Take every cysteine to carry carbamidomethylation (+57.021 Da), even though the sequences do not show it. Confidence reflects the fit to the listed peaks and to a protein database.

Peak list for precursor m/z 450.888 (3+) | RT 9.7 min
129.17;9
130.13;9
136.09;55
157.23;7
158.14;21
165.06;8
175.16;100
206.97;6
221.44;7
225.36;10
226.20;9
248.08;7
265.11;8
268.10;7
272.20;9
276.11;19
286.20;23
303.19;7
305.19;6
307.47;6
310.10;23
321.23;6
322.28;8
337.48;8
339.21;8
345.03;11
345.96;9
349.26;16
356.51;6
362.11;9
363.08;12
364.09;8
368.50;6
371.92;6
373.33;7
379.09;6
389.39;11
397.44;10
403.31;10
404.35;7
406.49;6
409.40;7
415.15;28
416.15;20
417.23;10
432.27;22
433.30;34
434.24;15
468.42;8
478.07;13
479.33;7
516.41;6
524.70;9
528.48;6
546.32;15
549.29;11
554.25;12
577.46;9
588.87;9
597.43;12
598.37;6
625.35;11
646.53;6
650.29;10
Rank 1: RREEAYENQR
Posterior probability: 0.99
Alternative assignments: -
Mods: none | Molecular formula: C54H87N21O20 | From protein: Tectonin beta-propeller repeat-containing protein 1 (TECPR1, Q7Z6L1) | Protein positions: 67-76
Ion assignments: 175.16 y_1 | 303.19 y_2 | 546.32 y_4 | 403.31 b_6++ | 524.70 b_8++ | 158.14 y_1-NH3 | 554.25 b_4-NH3 | 129.17 a_1 | 286.20 b_4++ or y_2-NH3 | 588.87 b_9++ or y_9-H2O++ | 136.09 immonium Y

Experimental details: Taxonomy: Homo sapiens. Recorded for this sample: run type: fraction series; strain: HCCLM3; material: cultured cells; health: hepatocellular carcinoma; medium: DMEM with 10% fetal bovine serum; extract: whole-cell lysate tryptic peptides, high-pH reversed-phase fractionated; fraction: 1. Proteins were proteolysed with trypsin. MS instrument: Q Exactive HF | fragmentation: HCD. MS2 resolution: low (0.5 m/z tolerance).